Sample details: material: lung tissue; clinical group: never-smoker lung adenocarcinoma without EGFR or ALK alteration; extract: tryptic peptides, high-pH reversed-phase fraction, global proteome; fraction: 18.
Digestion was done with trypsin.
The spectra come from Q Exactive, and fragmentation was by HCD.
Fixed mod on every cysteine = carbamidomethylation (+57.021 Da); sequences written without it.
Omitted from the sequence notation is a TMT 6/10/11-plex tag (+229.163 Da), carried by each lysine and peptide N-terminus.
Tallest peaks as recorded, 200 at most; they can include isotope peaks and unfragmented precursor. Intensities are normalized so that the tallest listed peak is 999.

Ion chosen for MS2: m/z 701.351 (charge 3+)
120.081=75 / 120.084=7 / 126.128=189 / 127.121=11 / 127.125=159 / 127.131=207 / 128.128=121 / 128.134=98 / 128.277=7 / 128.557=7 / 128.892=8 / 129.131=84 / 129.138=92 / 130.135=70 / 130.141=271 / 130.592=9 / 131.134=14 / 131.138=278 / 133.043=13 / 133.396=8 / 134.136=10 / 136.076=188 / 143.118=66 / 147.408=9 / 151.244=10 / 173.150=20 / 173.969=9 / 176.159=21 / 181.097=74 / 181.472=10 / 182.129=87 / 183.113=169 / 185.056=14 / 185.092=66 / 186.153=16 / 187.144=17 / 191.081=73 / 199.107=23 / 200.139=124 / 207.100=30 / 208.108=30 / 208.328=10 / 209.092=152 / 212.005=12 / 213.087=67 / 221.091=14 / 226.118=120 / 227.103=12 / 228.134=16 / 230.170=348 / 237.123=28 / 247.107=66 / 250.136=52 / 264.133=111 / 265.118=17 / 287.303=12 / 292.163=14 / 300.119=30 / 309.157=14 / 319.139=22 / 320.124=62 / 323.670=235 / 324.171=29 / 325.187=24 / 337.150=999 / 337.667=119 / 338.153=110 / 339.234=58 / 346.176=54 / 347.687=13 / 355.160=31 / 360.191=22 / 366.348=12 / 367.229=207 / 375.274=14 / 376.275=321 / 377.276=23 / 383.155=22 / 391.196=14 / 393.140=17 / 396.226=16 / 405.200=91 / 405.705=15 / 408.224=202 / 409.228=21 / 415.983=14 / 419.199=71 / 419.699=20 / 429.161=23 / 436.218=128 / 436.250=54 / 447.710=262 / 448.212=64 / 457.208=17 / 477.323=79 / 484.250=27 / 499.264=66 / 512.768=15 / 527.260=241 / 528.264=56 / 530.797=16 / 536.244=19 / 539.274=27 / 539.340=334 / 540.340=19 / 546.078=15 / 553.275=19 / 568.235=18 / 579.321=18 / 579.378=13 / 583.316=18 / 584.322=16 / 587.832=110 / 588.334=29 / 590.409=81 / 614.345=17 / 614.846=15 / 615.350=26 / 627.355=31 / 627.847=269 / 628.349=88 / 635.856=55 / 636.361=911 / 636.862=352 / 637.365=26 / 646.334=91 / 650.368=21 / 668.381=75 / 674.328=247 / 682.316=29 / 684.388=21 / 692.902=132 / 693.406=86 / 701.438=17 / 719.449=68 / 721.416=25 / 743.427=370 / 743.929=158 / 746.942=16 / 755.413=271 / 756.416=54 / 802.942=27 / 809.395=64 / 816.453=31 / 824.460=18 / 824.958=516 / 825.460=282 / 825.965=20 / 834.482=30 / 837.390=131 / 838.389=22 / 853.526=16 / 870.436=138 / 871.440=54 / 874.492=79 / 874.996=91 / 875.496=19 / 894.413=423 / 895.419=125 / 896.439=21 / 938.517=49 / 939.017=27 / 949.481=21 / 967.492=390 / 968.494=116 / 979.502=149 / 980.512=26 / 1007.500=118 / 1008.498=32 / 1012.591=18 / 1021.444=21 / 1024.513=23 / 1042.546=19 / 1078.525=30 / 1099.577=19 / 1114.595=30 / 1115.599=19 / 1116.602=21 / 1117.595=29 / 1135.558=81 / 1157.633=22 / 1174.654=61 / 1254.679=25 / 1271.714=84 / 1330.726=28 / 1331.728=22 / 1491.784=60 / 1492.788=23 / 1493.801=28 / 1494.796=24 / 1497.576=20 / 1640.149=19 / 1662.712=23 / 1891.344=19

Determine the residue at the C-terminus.
Lysine, written K.

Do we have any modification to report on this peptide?
None.

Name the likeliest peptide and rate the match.
1. HCFYGLQPDSEYK (99%)

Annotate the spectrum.
120.081 → Imm-F
126.128 → reporter
127.121 → reporter
127.125 → reporter
127.131 → reporter
128.128 → reporter
128.134 → reporter
129.131 → reporter
129.138 → reporter
130.135 → reporter
130.141 → reporter
131.134 → reporter
131.138 → reporter
133.043 → Imm-C(cam)
136.076 → Imm-Y
230.170 → intact tag
264.133 → b2++
300.119 → internal PDS
337.667 → b3++
339.234 → a1
367.229 → b1
376.275 → y1
377.276 → y1 isotope
396.226 → internal GLQP
419.199 → b4++
419.699 → b4++ isotope
429.161 → internal PDSE
447.710 → b5++
448.212 → b5++ isotope
484.250 → y6++
499.264 → a2
527.260 → b2
528.264 → b2 isotope
539.274 → y7-H2O++
539.340 → y2
540.340 → y2 isotope
646.334 → a3
650.368 → y3-H2O
668.381 → y3
674.328 → b3
755.413 → y4
756.416 → y4 isotope
809.395 → a4
837.390 → b4
838.389 → b4 isotope
870.436 → y5
871.440 → y5 isotope
894.413 → b5
895.419 → b5 isotope
949.481 → y6-H2O
967.492 → y6
968.494 → y6 isotope
979.502 → a6
980.512 → a6 isotope
1007.500 → b6
1008.498 → b6 isotope
1078.525 → y7-NH3
1135.558 → b7

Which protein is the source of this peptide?
Collagen alpha-1(XIV) chain (COL14A1, Q05707), residues 972 to 984.

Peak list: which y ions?
y1, y2, y3, y4, y5 and y6.

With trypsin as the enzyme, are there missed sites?
Missed sites: 0.

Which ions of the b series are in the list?
b1, b2, b3, b4, b5, b6 and b7.